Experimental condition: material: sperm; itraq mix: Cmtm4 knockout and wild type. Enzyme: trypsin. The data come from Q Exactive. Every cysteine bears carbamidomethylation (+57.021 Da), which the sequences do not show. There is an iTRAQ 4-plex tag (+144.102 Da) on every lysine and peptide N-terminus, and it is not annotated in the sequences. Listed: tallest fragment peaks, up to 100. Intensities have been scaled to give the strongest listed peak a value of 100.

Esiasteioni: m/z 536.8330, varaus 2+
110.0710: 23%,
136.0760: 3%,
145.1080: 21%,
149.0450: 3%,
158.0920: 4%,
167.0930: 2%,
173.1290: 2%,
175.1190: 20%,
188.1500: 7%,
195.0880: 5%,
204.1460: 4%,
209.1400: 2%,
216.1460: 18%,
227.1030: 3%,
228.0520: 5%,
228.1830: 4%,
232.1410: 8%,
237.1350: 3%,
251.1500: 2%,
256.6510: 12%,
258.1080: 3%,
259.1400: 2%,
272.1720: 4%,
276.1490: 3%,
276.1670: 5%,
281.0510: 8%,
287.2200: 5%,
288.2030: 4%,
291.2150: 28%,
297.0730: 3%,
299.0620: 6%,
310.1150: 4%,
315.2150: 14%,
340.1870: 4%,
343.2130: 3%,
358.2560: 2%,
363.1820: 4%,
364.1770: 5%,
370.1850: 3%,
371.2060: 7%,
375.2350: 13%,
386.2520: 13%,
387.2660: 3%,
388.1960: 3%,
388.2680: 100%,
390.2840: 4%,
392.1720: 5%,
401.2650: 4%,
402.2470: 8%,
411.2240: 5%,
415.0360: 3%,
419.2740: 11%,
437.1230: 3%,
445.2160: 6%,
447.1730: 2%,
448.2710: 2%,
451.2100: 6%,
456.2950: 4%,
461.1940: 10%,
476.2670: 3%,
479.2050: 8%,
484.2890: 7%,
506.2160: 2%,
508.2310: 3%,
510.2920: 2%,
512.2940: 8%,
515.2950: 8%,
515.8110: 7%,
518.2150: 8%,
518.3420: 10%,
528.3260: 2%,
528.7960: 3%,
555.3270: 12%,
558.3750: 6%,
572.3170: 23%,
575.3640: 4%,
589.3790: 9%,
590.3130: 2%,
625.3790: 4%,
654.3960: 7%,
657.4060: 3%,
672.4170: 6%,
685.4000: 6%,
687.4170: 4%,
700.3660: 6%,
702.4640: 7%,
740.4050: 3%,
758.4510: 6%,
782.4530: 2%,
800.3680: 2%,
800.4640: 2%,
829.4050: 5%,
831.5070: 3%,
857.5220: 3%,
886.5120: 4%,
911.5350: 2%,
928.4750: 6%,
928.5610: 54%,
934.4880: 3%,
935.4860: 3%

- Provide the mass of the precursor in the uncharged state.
  1071.651 Da, obtained as 2 × (m/z − 1.00728).

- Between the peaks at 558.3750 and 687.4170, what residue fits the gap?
  The distance between the peaks is 129.0420, which fits the residue mass of glutamate (E), 129.0426.

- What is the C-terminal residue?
  Lysine, K.

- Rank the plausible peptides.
  AVAEGIPK (0.99)

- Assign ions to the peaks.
  whole tag at 145.1080, a1 at 188.1500, b1 at 216.1460, internal AEG at 258.1080, a2 at 287.2200, y1 at 291.2150, b2 at 315.2150, a3 at 358.2560, b3 at 386.2520, y2 at 388.2680, b4 at 515.2950, precursor-NH3++ at 528.3260, y4 at 558.3750, b5 at 572.3170, a6 at 657.4060, b6 at 685.4000, y5 at 687.4170, y6 at 758.4510, b7 at 782.4530, y7 at 857.5220